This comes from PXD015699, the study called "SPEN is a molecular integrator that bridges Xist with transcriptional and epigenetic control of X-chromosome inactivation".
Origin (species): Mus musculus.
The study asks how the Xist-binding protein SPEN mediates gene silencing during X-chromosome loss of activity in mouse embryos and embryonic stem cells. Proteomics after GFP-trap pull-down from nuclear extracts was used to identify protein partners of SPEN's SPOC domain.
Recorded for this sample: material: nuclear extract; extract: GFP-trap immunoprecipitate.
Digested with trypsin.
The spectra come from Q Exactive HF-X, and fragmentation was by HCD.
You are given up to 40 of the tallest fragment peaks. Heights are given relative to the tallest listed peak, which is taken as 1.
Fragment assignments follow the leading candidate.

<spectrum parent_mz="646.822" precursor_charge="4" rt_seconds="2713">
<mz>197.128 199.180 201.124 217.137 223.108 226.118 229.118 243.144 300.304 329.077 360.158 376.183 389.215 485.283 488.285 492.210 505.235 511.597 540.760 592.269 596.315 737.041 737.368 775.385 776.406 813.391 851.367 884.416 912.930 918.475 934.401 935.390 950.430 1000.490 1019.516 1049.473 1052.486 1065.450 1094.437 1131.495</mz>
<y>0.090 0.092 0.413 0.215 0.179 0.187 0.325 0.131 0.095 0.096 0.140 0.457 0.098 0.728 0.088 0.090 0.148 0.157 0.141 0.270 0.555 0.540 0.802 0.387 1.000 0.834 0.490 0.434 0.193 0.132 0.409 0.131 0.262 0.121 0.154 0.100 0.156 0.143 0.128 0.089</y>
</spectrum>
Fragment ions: [(376.18, "y(4)"), (511.60, "y(14) 3+"), (596.32, "b(6)"), (1052.49, "b(10)"), (776.41, "b(14) 2+"), (737.04, "b(20) 3+"), (813.39, "b(23) 3+ +GGD"), (884.42, "y(16)-NH3 2+"), (912.93, "y(17)-NH3 2+"), (360.16, "PDF internal")]
Putative IDs:
  GLGRPDFGHDRVPFRSELGDGGDK (prob. 60%)
Precursor neutral mass: 2583.259 Da